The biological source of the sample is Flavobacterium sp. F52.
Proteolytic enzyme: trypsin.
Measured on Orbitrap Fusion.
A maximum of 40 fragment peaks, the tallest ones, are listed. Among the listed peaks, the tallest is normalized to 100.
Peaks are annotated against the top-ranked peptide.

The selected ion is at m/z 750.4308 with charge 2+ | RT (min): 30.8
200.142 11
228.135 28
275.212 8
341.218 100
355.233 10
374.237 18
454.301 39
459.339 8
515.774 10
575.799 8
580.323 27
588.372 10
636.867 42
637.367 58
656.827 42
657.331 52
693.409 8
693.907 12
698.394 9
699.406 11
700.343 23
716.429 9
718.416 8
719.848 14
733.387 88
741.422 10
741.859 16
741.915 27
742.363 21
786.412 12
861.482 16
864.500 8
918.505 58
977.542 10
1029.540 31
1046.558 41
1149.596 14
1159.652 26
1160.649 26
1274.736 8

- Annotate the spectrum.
  200.142: a2, 228.135: b2, 341.218: b3, 355.233: int. LIQ, 374.237: y3, 454.301: b4, 580.323: y10^2, 636.867: y11^2, 637.367: y11^2+i, 693.409: y12^2, 693.907: y12^2+i, 733.387: y6, 741.422: parent-H2O^2, 741.915: parent-NH3^2, 861.482: y7, 918.505: y8, 1029.540: y9-NH3, 1046.558: y9, 1159.652: y10, 1160.649: y10+i

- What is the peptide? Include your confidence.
  NILIQGKPFDINK
Est. probability: 0.99

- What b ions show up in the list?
  b2, b3 and b4.

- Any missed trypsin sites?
  Count: 0.

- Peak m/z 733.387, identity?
  Ion: y6. m/z: 733.387. Corresponds to the last 6 residues (PFDINK), charge 1+.